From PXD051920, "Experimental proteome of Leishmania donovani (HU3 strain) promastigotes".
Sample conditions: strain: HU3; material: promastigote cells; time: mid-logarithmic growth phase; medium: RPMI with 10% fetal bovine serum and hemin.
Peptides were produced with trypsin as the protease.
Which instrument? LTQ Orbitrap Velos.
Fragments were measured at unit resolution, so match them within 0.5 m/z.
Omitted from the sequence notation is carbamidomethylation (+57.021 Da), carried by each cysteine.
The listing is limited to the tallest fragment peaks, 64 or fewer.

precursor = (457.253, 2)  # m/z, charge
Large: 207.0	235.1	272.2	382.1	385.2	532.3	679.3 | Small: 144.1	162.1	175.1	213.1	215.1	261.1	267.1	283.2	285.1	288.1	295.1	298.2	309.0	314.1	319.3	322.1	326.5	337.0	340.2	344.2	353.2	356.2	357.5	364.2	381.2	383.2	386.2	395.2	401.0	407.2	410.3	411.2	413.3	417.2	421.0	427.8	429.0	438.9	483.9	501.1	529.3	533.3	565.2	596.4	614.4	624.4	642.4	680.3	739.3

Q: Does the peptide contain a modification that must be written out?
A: The answer is no.

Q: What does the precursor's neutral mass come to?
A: M = (m/z − 1.00728) × 2 = 912.491 Da.

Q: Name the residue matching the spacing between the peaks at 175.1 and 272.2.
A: Observed difference: 97.1. Matching residue: proline (P). Residue mass: 97.1.

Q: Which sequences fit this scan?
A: SFFFIPR
Posterior probability: 99%

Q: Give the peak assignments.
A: 175.1 y1 | 207.0 a2 | 235.1 b2 | 272.2 y2 | 340.2 y5^2+ | 382.1 b3 | 383.2 b3 isotope | 385.2 y3 | 386.2 y3 isotope | 529.3 b4 | 532.3 y4 | 533.3 y4 isotope | 624.4 b5-H2O | 642.4 b5 | 679.3 y5 | 680.3 y5 isotope

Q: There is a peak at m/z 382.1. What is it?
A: m/z: 382.1 | Ion: b3 | Description: the first 3 residues (SFF), charge 1+

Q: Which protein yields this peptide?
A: Xaa-Pro dipeptidase (CGC20_15515, A0A3S7X9C4), residues 87 to 93.